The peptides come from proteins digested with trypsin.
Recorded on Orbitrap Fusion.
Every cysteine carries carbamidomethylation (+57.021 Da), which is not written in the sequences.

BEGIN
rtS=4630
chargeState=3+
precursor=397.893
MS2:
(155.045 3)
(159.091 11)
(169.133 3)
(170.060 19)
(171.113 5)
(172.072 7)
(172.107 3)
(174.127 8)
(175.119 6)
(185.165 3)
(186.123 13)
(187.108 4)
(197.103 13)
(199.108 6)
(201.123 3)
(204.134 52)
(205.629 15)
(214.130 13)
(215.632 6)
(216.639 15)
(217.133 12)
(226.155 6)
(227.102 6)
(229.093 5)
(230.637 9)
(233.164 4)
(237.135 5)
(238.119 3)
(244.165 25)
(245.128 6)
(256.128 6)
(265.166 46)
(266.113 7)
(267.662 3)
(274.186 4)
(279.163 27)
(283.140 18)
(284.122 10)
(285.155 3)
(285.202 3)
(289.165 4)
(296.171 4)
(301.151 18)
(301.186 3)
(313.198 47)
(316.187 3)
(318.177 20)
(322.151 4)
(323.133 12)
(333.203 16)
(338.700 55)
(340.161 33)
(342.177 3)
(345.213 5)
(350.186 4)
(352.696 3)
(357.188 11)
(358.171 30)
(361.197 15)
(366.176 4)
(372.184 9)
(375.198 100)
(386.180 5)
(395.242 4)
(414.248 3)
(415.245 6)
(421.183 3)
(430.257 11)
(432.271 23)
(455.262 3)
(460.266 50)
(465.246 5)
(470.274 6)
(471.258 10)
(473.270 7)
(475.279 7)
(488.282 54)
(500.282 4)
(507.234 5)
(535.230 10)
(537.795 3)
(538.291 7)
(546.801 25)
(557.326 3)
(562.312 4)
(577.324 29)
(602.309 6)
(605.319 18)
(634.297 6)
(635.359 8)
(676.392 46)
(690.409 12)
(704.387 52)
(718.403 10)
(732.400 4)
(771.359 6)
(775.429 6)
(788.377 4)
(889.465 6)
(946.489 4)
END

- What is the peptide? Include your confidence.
  VGRFPFIGNGK (prob. 99%)

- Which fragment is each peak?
  y2 +GK 204.134
y3 +N 318.177
y4 +G 375.198
y5 +I 488.282
y7 +PF 732.400
y10++ +GRF 546.801
b3 +VGR 313.198
b4 +F 460.266
b4++ 230.637
b5++ +P 279.163
b6 +F 704.387
b6++ 352.696
y2-H2O 186.123
y2-NH3 187.108
y3-NH3 301.151
y4-H2O 357.188
y4-NH3 358.171
y5-NH3 471.258
y10-NH3++ 538.291
b3-NH3 296.171
a3 285.202
a4 432.271
a6 676.392
internal IG 171.113
internal GN 172.072
internal GR 214.130
internal FP-CO 217.133
internal GNG 229.093
internal FP 245.128
internal IGN 285.155
internal IGNG 342.177
internal GRF 361.197

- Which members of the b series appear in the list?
  b3, b4, b5 and b6.